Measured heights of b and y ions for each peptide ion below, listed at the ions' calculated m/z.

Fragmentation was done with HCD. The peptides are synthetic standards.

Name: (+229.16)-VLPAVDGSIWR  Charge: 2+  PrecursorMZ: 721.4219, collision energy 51
175.119=62 (y1)
329.239=100 (b1)
361.198=13 (y2)
442.323=47 (b2)
474.282=3 (y3)
539.375=5 (b3)
561.314=2 (y4)
610.413=29 (b4)
618.336=43 (y5)
709.481=3 (b5)
733.363=3 (y6)
824.508=4 (b6)
832.431=1 (y7)
881.529=2 (b7)
903.468=2 (y8)
1000.521=3 (y9)

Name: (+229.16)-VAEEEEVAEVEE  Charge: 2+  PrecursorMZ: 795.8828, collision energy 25
148.060=15 (y1)
277.103=52 (y2)
329.239=4 (b1)
376.171=39 (y3)
400.276=4 (b2)
505.214=9 (y4)
529.318=4 (b3)
576.251=9 (y5)
787.404=33 (b5)
916.446=100 (b6)
1015.515=96 (b7)
1086.552=48 (b8)
1215.594=80 (b9)
1314.663=39 (b10)

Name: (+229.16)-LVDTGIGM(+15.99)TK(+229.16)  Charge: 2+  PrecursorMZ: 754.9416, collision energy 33
343.254=66 (b1)
376.276=43 (y1)
442.323=40 (b2)
477.323=17 (y2)
557.350=100 (b3)
624.359=3 (y3)
658.397=18 (b4)
681.380=19 (y4)
715.419=25 (b5)
794.464=3 (y5)
828.503=23 (b6)
851.486=7 (y6)
885.524=9 (b7)
952.534=23 (y7)
1032.560=3 (b8)
1067.560=11 (y8)
1133.607=3 (b9)
1166.629=11 (y9)

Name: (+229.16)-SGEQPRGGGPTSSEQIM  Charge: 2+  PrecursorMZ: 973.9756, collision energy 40
150.058=24 (y1)
263.142=9 (y2)
317.202=27 (b1)
374.224=15 (b2)
499.764=2 (b8++)
503.266=69 (b3)
528.275=7 (b9++)
576.802=4 (b10++)
627.325=9 (b11++)
631.325=86 (b4)
670.841=17 (b12++)
714.357=29 (b13++)
728.378=6 (b5)
778.879=100 (b14++)
842.908=64 (b15++)
884.479=8 (b6)
899.450=6 (b16++)
998.522=3 (b8)
1055.543=5 (b9)
1316.626=9 (y13)
1556.750=4 (b14)

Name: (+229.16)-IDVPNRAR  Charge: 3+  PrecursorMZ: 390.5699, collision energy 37
175.119=18 (y1)
246.156=6 (y2)
307.180=24 (y5++)
343.254=15 (b1)
356.714=47 (y6++)
414.228=4 (y7++)
458.281=100 (b2)
462.777=2 (b6++)
516.300=2 (y4)
557.350=15 (b3)
613.353=11 (y5)
712.421=2 (y6)
827.448=2 (y7)

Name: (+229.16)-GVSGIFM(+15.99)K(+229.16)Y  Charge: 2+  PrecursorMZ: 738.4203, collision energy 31
287.192=50 (b1)
386.260=86 (b2)
473.292=49 (b3)
530.314=48 (b4)
539.339=49 (y2)
643.398=100 (b5)
647.883=49 (b8++)
686.374=16 (y3)
790.466=63 (b6)
833.443=26 (y4)
937.501=12 (b7)
946.527=4 (y5)
1003.548=12 (y6)
1090.580=27 (y7)
1189.649=7 (y8)